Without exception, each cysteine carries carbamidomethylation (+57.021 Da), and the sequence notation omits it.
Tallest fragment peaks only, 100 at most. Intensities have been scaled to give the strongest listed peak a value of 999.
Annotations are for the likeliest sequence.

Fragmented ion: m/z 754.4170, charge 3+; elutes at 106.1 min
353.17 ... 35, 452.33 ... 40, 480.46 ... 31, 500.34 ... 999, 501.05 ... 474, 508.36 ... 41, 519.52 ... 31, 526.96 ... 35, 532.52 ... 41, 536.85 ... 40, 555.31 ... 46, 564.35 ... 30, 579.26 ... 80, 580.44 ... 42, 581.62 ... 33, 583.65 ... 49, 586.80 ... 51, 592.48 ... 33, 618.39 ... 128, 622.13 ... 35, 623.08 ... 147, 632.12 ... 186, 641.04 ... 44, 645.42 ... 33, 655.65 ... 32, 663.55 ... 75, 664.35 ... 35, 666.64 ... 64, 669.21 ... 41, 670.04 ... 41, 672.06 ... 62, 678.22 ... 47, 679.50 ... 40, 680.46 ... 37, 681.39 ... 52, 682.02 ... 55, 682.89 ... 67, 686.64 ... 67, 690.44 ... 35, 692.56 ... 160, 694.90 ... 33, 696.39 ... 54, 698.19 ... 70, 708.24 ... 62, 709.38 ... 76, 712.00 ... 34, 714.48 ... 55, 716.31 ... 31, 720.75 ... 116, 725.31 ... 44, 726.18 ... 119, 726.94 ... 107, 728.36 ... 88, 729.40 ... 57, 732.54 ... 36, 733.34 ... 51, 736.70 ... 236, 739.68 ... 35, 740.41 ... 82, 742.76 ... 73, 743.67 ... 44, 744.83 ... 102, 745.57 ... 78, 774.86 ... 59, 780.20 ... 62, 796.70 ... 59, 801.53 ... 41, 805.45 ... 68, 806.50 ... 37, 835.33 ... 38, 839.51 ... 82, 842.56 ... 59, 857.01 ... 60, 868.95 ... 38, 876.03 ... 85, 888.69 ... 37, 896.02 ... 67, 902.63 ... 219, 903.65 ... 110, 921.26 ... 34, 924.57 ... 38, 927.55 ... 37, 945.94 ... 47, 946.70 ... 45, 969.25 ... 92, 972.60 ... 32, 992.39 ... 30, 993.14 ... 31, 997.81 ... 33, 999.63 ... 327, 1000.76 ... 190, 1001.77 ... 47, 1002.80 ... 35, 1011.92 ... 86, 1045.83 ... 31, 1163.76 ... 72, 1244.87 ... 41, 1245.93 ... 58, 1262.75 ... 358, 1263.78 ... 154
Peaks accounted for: y4 = 508.36 | y5 = 579.26 | y6 = 692.56 | y8 = 902.63 | y9 = 999.63 | y9++ = 500.34 | y18++ = 1011.92 | b6 = 714.48 | b7 = 801.53 | b11 = 1262.75 | b11++ = 632.12 | b11-H2O++ = 623.08 | y8 13C = 903.65 | y9 13C = 1000.76 | b11 13C = 1263.78
Ranking: {"[-17.0265]-QKMTLESFSKVPPLIASFVR": "99%"}
Calculated monoisotopic mass: 2260.2290 Da
Mass error: +0.1 ppm
Bonds covered: 8 of 19
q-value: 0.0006
Protein match: Glutathione S-transferase omega-1 (Gsto1, O09131)
Residues: 113-132
Species: Mus musculus
Measured neutral mass: 2260.229 Da
Residues whose order the peaks leave open: Q1-K2, M3-E6, F8-V11, P13-L14, S17-R20

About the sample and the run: Taxonomy: Mus musculus. Experimental condition: strain: C57BL/6J; material: soleus muscle; treatment: hypergravity. Digestion protease: trypsin. Data were collected on LTQ Orbitrap Elite. Fragment masses are of low resolution, good to about 0.5 m/z.